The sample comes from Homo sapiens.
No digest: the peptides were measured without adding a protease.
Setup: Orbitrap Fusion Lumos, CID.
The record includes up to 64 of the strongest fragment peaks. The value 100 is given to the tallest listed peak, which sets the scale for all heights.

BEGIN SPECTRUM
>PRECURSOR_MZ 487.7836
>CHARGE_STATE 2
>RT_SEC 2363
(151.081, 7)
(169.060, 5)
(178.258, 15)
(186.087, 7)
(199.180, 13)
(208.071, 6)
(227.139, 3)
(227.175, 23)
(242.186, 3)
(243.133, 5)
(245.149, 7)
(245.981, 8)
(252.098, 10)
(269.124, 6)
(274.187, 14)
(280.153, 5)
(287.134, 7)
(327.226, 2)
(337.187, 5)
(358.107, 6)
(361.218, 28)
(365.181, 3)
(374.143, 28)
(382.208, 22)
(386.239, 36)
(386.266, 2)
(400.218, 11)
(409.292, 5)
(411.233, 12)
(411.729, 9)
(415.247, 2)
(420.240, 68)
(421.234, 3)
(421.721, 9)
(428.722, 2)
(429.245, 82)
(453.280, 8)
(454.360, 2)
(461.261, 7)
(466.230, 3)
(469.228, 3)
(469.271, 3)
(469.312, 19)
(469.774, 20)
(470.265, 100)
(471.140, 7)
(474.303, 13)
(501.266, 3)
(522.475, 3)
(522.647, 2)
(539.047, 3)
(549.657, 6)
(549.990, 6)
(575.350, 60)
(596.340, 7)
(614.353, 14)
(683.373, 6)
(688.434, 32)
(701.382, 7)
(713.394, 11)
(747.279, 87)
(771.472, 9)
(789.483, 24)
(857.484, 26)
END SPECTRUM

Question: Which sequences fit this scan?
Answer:
1. GQTITISRV - 0.99

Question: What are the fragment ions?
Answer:
mz,ion
429.25,b8++
420.24,b8-H2O++
575.35,y5
386.24,y7-H2O++
688.43,y6
361.22,y3
857.48,b8
789.48,y7
382.21,b4-H2O
274.19,y2
614.35,b6
474.30,y4
400.22,b4
771.47,y7-H2O
596.34,b6-H2O
186.09,b2
701.38,b7
287.13,b3
683.37,b7-H2O
269.12,b3-H2O
169.06,b2-NH3
501.27,b5

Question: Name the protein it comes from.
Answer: Pre-mRNA 3'-end-processing factor FIP1 (FIP1L1, Q6UN15), residues 318 to 326.